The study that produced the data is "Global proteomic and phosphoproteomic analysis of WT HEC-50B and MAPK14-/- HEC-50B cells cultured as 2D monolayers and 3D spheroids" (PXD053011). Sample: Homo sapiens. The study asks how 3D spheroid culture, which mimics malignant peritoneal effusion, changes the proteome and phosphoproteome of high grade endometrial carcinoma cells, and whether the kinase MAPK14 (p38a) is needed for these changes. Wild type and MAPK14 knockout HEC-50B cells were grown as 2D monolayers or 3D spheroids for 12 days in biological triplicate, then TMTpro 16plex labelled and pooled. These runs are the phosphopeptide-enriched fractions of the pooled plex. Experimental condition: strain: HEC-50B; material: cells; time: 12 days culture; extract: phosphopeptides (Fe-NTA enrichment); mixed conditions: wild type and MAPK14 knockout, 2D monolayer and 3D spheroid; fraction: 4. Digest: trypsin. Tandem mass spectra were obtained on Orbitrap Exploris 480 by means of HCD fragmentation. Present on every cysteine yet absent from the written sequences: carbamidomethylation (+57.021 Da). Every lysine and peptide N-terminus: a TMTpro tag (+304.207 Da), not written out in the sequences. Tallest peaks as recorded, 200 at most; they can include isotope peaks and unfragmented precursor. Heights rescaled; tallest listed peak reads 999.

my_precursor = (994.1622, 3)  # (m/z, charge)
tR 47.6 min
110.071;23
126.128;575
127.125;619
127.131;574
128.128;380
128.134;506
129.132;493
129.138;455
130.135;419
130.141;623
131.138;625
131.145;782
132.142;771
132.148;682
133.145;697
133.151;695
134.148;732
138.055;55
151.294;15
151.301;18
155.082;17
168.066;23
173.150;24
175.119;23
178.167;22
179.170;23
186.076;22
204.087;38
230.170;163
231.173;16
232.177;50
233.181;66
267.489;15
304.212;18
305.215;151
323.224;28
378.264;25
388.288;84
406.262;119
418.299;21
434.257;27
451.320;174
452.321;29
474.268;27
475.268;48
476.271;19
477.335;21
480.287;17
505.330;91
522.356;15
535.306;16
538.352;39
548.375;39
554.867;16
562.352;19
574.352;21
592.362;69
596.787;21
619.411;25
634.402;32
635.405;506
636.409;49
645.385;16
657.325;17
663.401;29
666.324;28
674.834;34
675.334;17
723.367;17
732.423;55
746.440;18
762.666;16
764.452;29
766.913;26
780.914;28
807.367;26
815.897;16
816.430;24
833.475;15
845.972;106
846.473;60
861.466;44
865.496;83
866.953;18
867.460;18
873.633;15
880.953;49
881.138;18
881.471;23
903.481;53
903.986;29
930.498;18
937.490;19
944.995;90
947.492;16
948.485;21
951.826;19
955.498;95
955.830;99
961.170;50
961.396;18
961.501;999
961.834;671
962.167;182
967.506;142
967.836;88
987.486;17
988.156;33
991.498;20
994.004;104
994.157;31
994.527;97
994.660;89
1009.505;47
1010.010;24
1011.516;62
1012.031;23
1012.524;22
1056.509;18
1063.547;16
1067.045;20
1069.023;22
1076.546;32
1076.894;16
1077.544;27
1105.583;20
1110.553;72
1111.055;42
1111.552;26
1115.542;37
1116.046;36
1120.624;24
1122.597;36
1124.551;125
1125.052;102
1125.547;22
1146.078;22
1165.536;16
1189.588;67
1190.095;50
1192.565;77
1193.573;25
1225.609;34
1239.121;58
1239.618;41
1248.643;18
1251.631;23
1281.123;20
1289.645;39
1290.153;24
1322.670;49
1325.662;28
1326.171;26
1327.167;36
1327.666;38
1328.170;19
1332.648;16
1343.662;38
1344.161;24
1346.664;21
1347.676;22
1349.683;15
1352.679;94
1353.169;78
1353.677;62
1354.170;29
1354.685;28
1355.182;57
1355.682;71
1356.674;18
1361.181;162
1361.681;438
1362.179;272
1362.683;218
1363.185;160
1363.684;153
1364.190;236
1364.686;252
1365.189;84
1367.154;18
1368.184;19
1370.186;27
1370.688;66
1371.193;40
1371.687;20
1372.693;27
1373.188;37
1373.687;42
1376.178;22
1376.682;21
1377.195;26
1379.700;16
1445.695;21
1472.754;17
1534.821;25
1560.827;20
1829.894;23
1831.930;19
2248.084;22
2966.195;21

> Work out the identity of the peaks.
451.32 -> y1 +K | 538.35 -> y2 +S | 635.41 -> y3 +P | 764.45 -> y4 +E | 865.50 -> y5 +T | 1122.60 -> y7 +QE | 1251.63 -> y8 +E | 1322.67 -> y9 +A | 1534.82 -> y11 +LV | 845.97 -> y12 2+ +R | 903.48 -> y13 2+ +D | 1011.52 -> y15 2+ +SE | 406.26 -> b1 +T | 505.33 -> b2 +V | 592.36 -> b3 +S | 663.40 -> b4 +A | 746.44 -> y4-H2O | 1110.55 -> y17-H3PO4 2+ | 1146.08 -> y18-H3PO4 2+ | 1189.59 -> y19-H3PO4 2+ | 1239.12 -> y20-H3PO4 2+ | 574.35 -> b3-H2O | 645.39 -> b4-H2O | 732.42 -> b5-H3PO4 | 861.47 -> b6-H3PO4 | 1192.57 -> b9-H3PO4 | 674.83 -> b10-H3PO4 2+ | 1560.83 -> b12-H3PO4 | 780.91 -> b12-H3PO4 2+ | 816.43 -> b13-H3PO4 2+ | 880.95 -> b14-H3PO4 2+ | 1009.51 -> b16-H3PO4 2+ | 2248.08 -> b18-H3PO4 | 1124.55 -> b18-H3PO4 2+ | 378.26 -> a1 | 477.34 -> a2 | 961.50 -> p-H3PO4 3+ | 988.16 -> p-H2O 3+ | 994.16 -> p 3+ | 305.22 -> intact tag | 126.13 -> reporter | 127.13 -> reporter | 127.13 -> reporter | 128.13 -> reporter | 128.13 -> reporter | 129.13 -> reporter | 129.14 -> reporter | 130.14 -> reporter | 130.14 -> reporter | 131.14 -> reporter | 131.15 -> reporter | 132.14 -> reporter | 132.15 -> reporter | 133.15 -> reporter | 133.15 -> reporter | 134.15 -> reporter | 452.32 -> y1 isotope | 636.41 -> y3 isotope | 675.33 -> b10-H3PO4 2+ isotope | 846.47 -> y12 2+ isotope | 903.99 -> y13 2+ isotope | 961.83 -> p-H3PO4 3+ isotope | 962.17 -> p-H3PO4 3+ 2nd isotope | 1010.01 -> b16-H3PO4 2+ isotope | 1111.06 -> y17-H3PO4 2+ isotope | 1111.55 -> y17-H3PO4 2+ 2nd isotope | 1125.05 -> b18-H3PO4 2+ isotope | 1125.55 -> b18-H3PO4 2+ 2nd isotope | 1190.10 -> y19-H3PO4 2+ isotope | 1193.57 -> b9-H3PO4 isotope | 1239.62 -> y20-H3PO4 2+ isotope

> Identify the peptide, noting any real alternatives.
TVSAS[+79.9663]ESEDRLVAEQETEPSK
Match confidence: 95%
Alternatives: none